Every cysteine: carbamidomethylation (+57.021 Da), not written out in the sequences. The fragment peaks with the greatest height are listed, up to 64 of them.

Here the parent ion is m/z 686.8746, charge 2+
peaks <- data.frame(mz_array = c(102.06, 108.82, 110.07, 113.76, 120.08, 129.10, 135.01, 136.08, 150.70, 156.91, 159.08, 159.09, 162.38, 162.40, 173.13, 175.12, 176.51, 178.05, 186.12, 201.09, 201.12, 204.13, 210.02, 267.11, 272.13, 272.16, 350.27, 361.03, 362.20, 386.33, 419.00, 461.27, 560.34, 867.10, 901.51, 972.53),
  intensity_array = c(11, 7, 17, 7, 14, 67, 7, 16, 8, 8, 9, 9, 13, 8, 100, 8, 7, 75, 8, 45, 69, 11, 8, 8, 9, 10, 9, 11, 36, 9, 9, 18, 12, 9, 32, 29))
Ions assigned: y2 +GK = 204.13, y4 +TG = 362.20, y5 +V = 461.27, y6 +V = 560.34, y10 = 901.51, y11 +A = 972.53, b2 +SI = 201.12, b3 +A = 272.16, y1-H2O = 129.10, y2-H2O = 186.12, a2 = 173.13, internal TG = 159.08, internal AE = 201.09, internal AEA = 272.13, immonium E = 102.06
Call: SIAEAGANVVVTGGK
Est. probability: 0.99
Theoretical neutral mass: 1371.7358 Da
Matched intensity: 63%
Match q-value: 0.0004
Measured neutral mass: 1371.735 Da
Residues whose order the peaks leave open: S1-I2, G6-V9, T12-G13, G14-K15

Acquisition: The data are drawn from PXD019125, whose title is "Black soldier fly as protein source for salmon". The sample under study is from Salmo salar. Experimental condition: material: skin mucus; time: 7 weeks of feeding. Proteins were digested with trypsin. Fragmentation by HCD; spectra measured on Q Exactive.